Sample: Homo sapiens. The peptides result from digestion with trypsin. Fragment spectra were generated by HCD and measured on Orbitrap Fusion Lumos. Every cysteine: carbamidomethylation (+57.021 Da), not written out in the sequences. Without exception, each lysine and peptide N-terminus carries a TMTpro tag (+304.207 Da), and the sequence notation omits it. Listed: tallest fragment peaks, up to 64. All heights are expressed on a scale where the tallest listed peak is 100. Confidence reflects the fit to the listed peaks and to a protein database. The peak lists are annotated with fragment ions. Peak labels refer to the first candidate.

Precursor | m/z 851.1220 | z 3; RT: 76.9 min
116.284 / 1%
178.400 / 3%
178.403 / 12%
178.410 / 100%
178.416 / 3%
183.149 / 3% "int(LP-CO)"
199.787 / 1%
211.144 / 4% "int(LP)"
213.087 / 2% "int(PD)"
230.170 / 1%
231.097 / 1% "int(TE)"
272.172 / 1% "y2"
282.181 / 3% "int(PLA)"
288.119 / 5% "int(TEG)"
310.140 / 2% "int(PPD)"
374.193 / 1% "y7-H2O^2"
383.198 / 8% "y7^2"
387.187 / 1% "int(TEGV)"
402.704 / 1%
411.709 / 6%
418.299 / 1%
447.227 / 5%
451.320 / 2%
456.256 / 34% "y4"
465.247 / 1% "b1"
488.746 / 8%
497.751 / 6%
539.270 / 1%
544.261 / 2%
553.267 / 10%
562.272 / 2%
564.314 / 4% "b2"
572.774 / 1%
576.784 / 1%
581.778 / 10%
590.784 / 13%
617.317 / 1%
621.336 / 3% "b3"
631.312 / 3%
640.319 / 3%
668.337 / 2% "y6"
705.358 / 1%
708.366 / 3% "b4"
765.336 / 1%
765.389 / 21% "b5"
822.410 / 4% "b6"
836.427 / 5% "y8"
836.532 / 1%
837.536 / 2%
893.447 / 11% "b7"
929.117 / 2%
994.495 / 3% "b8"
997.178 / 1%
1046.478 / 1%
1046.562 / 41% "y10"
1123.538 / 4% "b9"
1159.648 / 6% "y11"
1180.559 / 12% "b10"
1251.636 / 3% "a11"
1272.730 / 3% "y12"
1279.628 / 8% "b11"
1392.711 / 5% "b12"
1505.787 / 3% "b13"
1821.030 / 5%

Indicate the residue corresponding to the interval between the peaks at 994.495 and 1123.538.
The gap equals 129.043 and corresponds to glutamate (E), which has a residue mass of 129.043.

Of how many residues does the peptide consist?
Residue count: 23.

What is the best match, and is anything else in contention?
CVGSGGATEGVLLPLAPPDPSPR (99%)

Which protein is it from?
Intercellular adhesion molecule 5 (ICAM5, Q9UMF0), residues 608 to 630.

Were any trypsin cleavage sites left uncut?
No, none.